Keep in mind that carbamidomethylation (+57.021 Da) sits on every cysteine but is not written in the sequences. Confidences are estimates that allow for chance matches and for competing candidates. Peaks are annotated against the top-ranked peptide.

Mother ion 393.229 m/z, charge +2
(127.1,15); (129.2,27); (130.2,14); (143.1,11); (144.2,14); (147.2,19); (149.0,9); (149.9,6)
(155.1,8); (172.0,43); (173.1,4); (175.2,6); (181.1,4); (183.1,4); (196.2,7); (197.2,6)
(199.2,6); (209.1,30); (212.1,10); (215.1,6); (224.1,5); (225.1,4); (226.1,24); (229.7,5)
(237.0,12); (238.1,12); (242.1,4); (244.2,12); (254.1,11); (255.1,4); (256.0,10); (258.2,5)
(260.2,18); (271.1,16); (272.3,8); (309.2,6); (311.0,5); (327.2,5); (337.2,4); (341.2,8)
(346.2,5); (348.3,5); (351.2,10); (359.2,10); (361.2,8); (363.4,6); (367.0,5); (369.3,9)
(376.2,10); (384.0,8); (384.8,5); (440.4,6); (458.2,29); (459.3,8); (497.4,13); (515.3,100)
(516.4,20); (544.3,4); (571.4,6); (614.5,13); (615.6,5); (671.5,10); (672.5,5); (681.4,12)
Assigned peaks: 515.3 y5 | 172.0 b2 | 458.2 y4 | 129.2 y1-H2O | 516.4 y5+i | 147.2 y1 | 260.2 y2 | 271.1 b3 | 144.2 a2 | 614.5 y6 | 254.1 b3-NH3 | 671.5 y7 | 459.3 y4+i | 361.2 y3 | 155.1 b2-NH3 | 440.4 y4-H2O | 672.5 y7+i | 615.6 y6+i | 311.0 b4-NH3 | 258.2 y5²⁺
Best match: NGVGPTLK
Estimated confidence: confident, 99%
PTMs: none | Formula: C34H60N10O11 | Theoretical neutral mass: 784.4443 Da | Explained intensity: 50% | Order not fixed by the main ion series: none

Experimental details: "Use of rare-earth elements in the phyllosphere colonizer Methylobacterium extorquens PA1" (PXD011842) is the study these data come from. The sample analysed here came from Methylorubrum extorquens PA1. Cells lysed in 8 M urea by sonication, reduced with TCEP, alkylated with iodoacetamide, trypsin-digested, C18-desalted; nanoLC on a 50 cm EASY-Spray C18 column, Orbitrap Fusion DDA top-speed with HCD and ion-trap MS2. Experimental condition: strain: PA1; material: bacterial cells. The peptides result from digestion with trypsin. Fragmentation was carried out by HCD, with Orbitrap Fusion as the instrument. Expect fragment mass errors of up to 0.5 m/z.